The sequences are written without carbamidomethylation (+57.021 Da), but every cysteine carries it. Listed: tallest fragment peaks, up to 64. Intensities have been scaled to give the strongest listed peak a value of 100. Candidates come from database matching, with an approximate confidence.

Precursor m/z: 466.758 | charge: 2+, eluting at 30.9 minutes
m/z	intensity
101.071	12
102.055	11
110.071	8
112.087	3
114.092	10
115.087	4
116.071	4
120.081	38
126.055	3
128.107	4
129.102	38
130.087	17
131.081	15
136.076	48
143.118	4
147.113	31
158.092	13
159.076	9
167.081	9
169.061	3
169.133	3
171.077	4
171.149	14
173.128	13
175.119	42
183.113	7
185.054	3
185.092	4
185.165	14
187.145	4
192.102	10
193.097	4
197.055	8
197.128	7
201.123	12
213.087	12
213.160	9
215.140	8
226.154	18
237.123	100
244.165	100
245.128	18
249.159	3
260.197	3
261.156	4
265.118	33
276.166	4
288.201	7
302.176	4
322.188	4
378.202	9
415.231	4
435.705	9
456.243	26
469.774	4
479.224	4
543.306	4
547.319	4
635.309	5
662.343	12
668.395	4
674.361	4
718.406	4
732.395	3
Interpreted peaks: {"147.113": "y(1) +K", "244.165": "y(2) +P", "456.243": "y(4) +PD", "668.395": "y(6) +LV", "265.118": "b(2) +TY", "378.202": "b(3) +L", "129.102": "y(1)-H2O", "130.087": "y(1)-NH3", "226.154": "y(2)-H2O", "237.123": "a(2)", "169.133": "internal-VP-CO", "185.092": "internal-PD-CO", "185.165": "internal-LV-CO", "197.128": "internal-VP", "213.087": "internal-PD", "213.160": "internal-LV", "136.076": "immonium Y"}
Shortlist:
- TYLVPDPK - 98%
Calculated monoisotopic mass: 931.5015 Da; Matched intensity: 55%; Protein match: SAP domain-containing protein (PHATRDRAFT_43037, B7FQE7); Species: Phaeodactylum tricornutum; Precursor neutral mass: 931.501 Da; Stretches of unproven order: T1-Y2, P5-D6

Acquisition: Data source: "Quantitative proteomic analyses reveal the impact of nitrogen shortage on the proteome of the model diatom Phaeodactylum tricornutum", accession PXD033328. Species sampled: Phaeodactylum tricornutum. Sample details: strain: Pt1 CCMP2561; material: cells; time: 7 days. The proteins had been digested by trypsin. Setup: Q Exactive HF, HCD.